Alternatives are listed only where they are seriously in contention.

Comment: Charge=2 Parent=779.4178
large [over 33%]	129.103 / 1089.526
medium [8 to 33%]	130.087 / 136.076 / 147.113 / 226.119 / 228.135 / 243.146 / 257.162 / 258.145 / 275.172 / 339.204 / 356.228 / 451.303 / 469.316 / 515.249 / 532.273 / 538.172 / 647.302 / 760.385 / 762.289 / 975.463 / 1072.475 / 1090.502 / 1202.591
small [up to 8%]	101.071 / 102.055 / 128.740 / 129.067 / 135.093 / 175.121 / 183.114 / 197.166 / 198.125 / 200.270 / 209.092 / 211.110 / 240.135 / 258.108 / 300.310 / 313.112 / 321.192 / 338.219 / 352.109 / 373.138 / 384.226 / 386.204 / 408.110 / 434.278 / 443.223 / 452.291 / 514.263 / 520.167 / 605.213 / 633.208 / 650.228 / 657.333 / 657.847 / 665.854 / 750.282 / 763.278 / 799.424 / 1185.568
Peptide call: INKLNSQLDQEQK, probability 0.99
Molecular formula: C65H112N20O24
Calculated monoisotopic mass: 1556.8158 Da
Protein match: Translation initiation factor RLI1 (NCU03061, Q7SD02)
Location: 580-592
Peak assignments:
y1	147.113
y2	275.172
y4	532.273
y5	647.302
y6	760.385
y9	1089.526
y10	1202.591
y11^2	665.854
b2	228.135
b3	356.228
b4	469.316
y1-H2O	129.103
y1-NH3	130.087
y2-H2O	257.162
y2-NH3	258.145
y3-H2O	386.204
y4-H2O	514.263
y4-NH3	515.249
y10-NH3	1185.568
y11-NH3^2	657.333
b2-NH3	211.110
b3-H2O	338.219
b3-NH3	339.204
b4-H2O	451.303
b4-NH3	452.291
int NK	243.146
int QE	258.108
int DQE	373.138
int LNSQ	443.223
imm(Q)	101.071
imm(E)	102.055

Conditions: Source organism: Neurospora crassa. The sample: strain: FGSC 2489; genotype: wild type; medium: Vogel's salts, pre-grown on 2% sucrose; treatment: D-xylose; dose: 2 mM; time: 2 minute. Digestion of the proteins employed trypsin. Recorded on Q Exactive.